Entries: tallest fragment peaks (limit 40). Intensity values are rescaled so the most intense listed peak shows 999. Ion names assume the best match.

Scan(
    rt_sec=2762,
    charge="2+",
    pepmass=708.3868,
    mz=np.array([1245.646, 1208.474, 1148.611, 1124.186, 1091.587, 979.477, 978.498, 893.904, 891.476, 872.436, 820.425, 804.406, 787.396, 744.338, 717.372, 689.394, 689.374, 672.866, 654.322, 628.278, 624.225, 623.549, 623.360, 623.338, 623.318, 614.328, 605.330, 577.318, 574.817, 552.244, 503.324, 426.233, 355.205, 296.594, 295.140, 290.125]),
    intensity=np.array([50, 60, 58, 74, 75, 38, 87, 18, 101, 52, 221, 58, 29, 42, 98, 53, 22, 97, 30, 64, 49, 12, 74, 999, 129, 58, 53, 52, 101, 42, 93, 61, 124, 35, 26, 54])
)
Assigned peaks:
- 426.233: int(PGLSA)
- 503.324: y4
- 574.817: y11^2
- 614.328: y12-H2O^2
- 623.338: y12^2
- 672.866: y13^2
- 689.394: y6
- 820.425: y7
- 891.476: y8
- 978.498: y9
- 1091.587: y10
- 1148.611: y11
- 1245.646: y12
Likeliest peptide: AVPGLSAMADKLSR
Confidence: high, 99%
Mods: none | Formula: C60H106N18O19S | Mass error: -0.8 ppm | Intensity explained: 62% | Protein match: Uncharacterized protein (CHLRE_09g415550v5, A8J4Z4)

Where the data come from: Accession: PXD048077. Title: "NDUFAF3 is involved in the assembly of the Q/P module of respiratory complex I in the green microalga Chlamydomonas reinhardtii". Biological source: Chlamydomonas reinhardtii. Experimental condition: material: purified mitochondria; extract: immunoprecipitation eluate. Protease: trypsin. Recorded on Q Exactive.